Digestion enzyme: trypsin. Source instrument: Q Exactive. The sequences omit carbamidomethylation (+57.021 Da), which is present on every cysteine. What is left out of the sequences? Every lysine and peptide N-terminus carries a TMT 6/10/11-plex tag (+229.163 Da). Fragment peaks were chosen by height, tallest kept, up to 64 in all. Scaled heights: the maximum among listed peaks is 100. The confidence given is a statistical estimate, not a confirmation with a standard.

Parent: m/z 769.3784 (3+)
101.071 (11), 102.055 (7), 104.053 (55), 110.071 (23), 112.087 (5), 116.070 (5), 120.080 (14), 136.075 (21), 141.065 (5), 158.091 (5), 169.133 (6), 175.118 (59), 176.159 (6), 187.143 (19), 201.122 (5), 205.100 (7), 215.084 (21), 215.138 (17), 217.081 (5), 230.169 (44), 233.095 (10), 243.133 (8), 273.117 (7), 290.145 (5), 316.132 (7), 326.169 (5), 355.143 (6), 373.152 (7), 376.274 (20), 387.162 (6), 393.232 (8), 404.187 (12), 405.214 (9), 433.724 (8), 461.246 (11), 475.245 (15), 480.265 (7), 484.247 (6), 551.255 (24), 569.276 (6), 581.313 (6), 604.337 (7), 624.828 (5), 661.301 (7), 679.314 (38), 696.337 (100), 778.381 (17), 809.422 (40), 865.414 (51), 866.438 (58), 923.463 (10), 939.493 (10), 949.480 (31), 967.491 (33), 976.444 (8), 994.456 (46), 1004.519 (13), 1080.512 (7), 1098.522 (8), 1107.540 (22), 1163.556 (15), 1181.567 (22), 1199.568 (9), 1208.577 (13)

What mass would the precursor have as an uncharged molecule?
2305.113 Da, obtained as 3 × (m/z − 1.00728).

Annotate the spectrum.
y1: 175.118
y2: 290.145
y3: 404.187
y4: 551.255
y5: 679.314
y6: 778.381
y7: 865.414
y8: 994.456
y9: 1107.540
y10: 1208.577
b1: 393.232
b2: 480.265
b3: 581.313
b4: 696.337
b5: 809.422
b6: 866.438
b7: 967.491
b8: 1098.522
b9: 1199.568
y1-NH3: 158.091
y2-NH3: 273.117
y3-NH3: 387.162
y5-H2O: 661.301
y8-H2O: 976.444
b7-H2O: 949.480
b8-H2O: 1080.512
b9-H2O: 1181.567
a7: 939.493
int(TL-CO): 187.143
int(TM-CO): 205.100
int(TM-H2O): 215.084
int(TL): 215.138
int(TD): 217.081
int(TM): 233.095
int(LE): 243.133
immonium Q: 101.071
immonium E: 102.055
immonium M: 104.053
immonium R-NH3: 112.087
immonium F: 120.080
immonium Y: 136.075
intact tag: 230.169

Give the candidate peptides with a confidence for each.
YSTDIGTMTLESVQFNDR
Confidence in the match: 0.99